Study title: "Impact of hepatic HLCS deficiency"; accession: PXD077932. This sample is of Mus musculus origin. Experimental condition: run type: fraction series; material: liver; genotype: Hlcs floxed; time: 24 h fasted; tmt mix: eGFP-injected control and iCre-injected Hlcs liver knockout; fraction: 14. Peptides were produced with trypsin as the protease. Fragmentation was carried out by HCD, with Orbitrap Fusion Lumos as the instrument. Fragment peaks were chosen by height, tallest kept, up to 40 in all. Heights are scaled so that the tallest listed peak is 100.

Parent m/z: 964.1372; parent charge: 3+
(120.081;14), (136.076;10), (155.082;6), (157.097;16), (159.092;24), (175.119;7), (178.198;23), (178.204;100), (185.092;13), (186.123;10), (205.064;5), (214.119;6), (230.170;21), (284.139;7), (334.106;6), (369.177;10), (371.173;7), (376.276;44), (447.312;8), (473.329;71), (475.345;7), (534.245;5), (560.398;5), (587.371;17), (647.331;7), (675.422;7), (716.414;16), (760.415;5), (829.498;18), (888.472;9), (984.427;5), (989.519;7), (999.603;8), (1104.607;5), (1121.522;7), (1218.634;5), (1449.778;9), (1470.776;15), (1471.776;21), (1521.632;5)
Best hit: SPWSMDENLMHISYEAGILENPK(+229.16), 90%
Modifications: a TMT 6/10/11-plex tag on K23 | Theoretical neutral mass: 2889.3880 Da | Backbone bonds with an ion: 9 of 22 | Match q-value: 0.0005 | Source protein: Argininosuccinate synthase (Ass1, P16460) | Position in protein: 177-199 | Organism: Mus musculus | Precursor neutral mass: 2889.390 Da | Stretches of unproven order: S1-P2, S4-I12, S13-A16, G17-I18
What each peak is: y2 = 473.329, y1 = 376.276, imm W = 159.092, whole tag = 230.170, y5 = 829.498, y3 = 587.371, y4 = 716.414, a2 = 157.097, b2 = 185.092, imm Y = 136.076, y11 = 1449.778, y7 = 999.603, b3 = 371.173, internal-PW = 284.139, internal-SMD = 334.106